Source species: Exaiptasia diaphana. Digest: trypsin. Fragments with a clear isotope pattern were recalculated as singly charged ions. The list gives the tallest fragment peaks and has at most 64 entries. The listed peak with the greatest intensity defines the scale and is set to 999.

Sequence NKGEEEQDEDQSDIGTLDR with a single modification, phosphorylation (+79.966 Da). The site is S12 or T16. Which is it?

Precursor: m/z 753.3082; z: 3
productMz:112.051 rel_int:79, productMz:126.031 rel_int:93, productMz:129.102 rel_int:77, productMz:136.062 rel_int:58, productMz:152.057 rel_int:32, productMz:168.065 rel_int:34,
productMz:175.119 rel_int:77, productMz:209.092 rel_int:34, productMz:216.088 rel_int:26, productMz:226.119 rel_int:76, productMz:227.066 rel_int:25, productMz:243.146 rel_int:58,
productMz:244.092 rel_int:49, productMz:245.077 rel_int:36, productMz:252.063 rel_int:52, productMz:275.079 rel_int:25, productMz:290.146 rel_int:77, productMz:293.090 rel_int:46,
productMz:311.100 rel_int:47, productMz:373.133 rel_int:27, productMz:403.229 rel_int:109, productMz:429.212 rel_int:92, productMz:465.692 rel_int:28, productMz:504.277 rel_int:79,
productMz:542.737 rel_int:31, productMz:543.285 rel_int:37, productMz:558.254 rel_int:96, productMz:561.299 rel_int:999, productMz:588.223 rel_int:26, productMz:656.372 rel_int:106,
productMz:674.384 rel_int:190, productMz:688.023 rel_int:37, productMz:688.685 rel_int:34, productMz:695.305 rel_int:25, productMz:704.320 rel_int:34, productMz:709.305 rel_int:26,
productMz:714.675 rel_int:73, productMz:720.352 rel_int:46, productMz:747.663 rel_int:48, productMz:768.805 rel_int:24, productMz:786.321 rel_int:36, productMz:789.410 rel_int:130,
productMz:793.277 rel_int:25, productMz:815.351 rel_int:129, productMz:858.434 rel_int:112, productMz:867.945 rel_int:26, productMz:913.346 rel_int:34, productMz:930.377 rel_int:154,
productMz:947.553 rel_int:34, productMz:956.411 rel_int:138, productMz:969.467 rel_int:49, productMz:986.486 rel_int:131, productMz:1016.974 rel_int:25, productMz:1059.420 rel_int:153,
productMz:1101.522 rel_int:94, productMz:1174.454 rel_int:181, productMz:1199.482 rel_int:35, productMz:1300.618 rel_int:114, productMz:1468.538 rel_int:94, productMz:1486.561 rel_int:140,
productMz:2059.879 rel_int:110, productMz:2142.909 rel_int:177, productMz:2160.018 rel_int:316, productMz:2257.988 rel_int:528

Modification at S12 explains y5 at 561.299, y6 at 674.384 and y7 at 789.410; modification at T16 does not. The position is S12, as in NKGEEEQDEDQS(ph)DIGTLDR.

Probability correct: 98%
Identified fragments:
* 175.119 = y1
* 226.119 = b2-17
* 227.066 = int(DE-18)
* 243.146 = b2
* 244.092 = int(QD)
* 245.077 = int(DE)
* 290.146 = y2
* 373.133 = int(EQD)
* 403.229 = y3
* 429.212 = b4
* 465.692 = b8^2+
* 504.277 = y4
* 542.737 = y9^2+
* 543.285 = y5-18
* 558.254 = b5
* 561.299 = y5
* 656.372 = y6-18
* 674.384 = y6
* 786.321 = y13^2+
* 789.410 = y7
* 815.351 = b7
* 858.434 = y8-98
* 913.346 = b8-17
* 930.377 = b8
* 956.411 = y8
* 986.486 = y9-98
* 1059.420 = b9
* 1101.522 = y10-98
* 1174.454 = b10
* 1199.482 = y10
* 1486.561 = b13-98